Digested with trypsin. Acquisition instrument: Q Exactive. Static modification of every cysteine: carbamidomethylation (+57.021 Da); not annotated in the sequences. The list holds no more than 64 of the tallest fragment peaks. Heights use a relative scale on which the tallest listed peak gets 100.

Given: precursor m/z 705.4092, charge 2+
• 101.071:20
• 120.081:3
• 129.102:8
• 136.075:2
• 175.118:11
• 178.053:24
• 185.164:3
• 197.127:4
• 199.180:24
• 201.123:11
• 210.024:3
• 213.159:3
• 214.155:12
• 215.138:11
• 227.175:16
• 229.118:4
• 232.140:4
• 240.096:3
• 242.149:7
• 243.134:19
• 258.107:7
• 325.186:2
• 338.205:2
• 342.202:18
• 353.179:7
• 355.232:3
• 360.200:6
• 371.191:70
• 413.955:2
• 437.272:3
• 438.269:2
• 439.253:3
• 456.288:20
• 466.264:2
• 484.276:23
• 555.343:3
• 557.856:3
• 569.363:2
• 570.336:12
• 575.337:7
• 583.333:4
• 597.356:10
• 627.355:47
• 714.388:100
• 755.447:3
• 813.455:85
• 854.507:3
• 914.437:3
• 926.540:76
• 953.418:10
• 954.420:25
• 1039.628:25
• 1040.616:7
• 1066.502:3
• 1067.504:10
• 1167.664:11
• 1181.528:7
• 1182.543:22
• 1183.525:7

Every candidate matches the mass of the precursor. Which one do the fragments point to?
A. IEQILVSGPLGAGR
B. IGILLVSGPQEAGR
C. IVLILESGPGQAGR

Option A, IEQILVSGPLGAGR.

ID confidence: 99%
Interpreted peaks: 101.071 Imm-Q | 175.118 y_1 | 185.164 internal LV-CO | 199.180 internal IL-CO | 213.159 internal LV | 214.155 internal QI-CO | 215.138 a_2 | 227.175 internal IL | 232.140 y_2 | 240.096 internal EQ-H2O | 242.149 internal QI | 243.134 b_2 | 258.107 internal EQ | 325.186 internal GPLG | 353.179 b_3-H2O | 355.232 internal QIL | 360.200 y_4 | 371.191 b_3 | 466.264 b_4-H2O | 484.276 b_4 | 569.363 a_5 | 570.336 y_6 | 575.337 y_12-H2O++ | 597.356 b_5 | 627.355 y_7 | 714.388 y_8 | 813.455 y_9 | 926.540 y_10 | 1039.628 y_11